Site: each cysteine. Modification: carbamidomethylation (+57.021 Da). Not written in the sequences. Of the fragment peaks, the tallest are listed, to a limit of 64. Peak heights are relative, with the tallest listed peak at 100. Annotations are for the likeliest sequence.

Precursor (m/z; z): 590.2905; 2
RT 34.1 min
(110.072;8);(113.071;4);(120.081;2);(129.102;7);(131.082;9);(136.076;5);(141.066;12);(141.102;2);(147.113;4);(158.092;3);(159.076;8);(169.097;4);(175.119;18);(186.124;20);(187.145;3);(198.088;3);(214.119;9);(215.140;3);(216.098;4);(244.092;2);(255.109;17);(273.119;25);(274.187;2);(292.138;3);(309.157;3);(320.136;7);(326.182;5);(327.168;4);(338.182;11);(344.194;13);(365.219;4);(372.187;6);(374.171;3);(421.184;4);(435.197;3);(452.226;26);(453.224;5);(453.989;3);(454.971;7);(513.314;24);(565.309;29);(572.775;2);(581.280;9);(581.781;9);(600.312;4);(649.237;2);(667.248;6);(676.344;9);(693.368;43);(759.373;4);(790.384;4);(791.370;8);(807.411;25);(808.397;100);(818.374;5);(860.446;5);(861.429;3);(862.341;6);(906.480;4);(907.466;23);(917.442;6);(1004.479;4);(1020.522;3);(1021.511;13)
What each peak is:
mz,ion
131.082,a2
136.076,imm Y
141.066,b2-H2O
158.092,y1-NH3
159.076,b2
175.119,y1
186.124,internal NV-CO
198.088,internal TN-H2O
214.119,internal NV
216.098,internal TN
244.092,internal N(+0.98)Q
255.109,b3-H2O
273.119,b3
338.182,y2
344.194,a4
372.187,b4
435.197,y3-NH3
452.226,y3
565.309,y4
581.280,parent-H2O++
581.781,parent-NH3++
676.344,y5-NH3
693.368,y5
791.370,y6-NH3
808.397,y6
907.466,y7
1004.479,y8-NH3
1021.511,y8
Sequence: GTNVN(+0.98)QLNYR (98%)
Mods: deamidation on N5 | Molecular formula: C49H78N16O18 | Monoisotopic mass: 1178.5680 Da | Precursor mass error: -1.3 ppm | Organism: Homo sapiens | Stretches of unproven order: G1-T2

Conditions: Species: Homo sapiens. Peptides were generated by digestion with trypsin. How were the ions fragmented? By HCD.